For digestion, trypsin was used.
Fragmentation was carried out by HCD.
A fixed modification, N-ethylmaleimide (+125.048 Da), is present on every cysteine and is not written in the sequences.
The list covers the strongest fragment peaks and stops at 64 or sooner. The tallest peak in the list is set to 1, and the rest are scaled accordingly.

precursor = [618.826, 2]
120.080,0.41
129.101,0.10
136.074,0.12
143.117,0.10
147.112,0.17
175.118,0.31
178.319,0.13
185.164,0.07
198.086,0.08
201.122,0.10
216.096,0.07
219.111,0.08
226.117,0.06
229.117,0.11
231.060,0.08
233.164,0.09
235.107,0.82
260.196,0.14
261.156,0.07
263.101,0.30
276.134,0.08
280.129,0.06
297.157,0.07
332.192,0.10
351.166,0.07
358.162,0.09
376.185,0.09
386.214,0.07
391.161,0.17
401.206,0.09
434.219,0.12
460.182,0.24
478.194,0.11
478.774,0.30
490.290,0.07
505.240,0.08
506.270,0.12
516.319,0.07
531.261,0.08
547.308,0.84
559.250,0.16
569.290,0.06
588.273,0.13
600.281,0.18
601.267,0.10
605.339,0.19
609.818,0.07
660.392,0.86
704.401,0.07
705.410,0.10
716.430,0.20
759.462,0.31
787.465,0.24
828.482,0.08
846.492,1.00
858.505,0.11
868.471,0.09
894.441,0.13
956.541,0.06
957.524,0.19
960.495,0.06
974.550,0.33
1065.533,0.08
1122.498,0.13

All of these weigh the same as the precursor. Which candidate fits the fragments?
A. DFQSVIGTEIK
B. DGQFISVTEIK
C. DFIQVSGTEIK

The answer is DFQSVIGTEIK, option A. Tally of matched b and y ions: 11 for A, 3 for B and 7 for C.

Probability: 0.99
Interpreted peaks: 147.112 is y1, 260.196 is y2, 490.290 is y4, 547.308 is y5, 660.392 is y6, 759.462 is y7, 846.492 is y8, 974.550 is y9, 263.101 is b2, 391.161 is b3, 478.194 is b4, 129.101 is y1-H2O, 828.482 is y8-H2O, 956.541 is y9-H2O, 957.524 is y9-NH3, 478.774 is y9-H2O++, 460.182 is b4-H2O, 559.250 is b5-H2O, 235.107 is a2, 609.818 is prec-H2O++, 198.086 is int(QS-H2O), 216.096 is int(QS), 276.134 is int(FQ), 120.080 is imm. F